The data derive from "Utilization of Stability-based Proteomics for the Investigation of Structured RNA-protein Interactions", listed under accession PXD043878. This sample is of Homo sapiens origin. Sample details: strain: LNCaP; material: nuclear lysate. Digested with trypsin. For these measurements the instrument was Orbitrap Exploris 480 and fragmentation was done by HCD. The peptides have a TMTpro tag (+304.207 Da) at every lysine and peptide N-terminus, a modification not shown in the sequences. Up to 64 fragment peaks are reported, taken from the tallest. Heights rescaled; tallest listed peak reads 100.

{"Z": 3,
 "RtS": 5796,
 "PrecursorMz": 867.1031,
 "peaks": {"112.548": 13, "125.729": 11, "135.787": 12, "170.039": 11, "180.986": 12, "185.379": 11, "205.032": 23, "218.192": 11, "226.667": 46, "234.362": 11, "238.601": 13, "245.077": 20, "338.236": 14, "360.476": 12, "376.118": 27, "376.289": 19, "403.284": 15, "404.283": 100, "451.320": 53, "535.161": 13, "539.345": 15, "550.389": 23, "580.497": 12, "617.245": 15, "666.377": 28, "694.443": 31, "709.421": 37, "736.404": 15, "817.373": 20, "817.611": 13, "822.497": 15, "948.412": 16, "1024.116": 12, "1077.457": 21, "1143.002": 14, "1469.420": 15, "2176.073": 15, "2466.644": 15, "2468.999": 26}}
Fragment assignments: 451.32 (y1); 550.39 (y2); 694.44 (y4); 822.50 (y5); 404.28 (b1); 666.38 (b3); 817.37 (b4); 948.41 (b5); 1077.46 (b6); 376.29 (a1); 245.08 (internal DE); 376.12 (internal MDE)
Putative IDs:
* VFDC(+47.98)MELVMDELQGSVK | 90%
Mods: trioxidation on C4; Error: -0.1 ppm; Intensity explained: 46%; Backbone bonds with an ion: 9 of 16; Protein's organism: Homo sapiens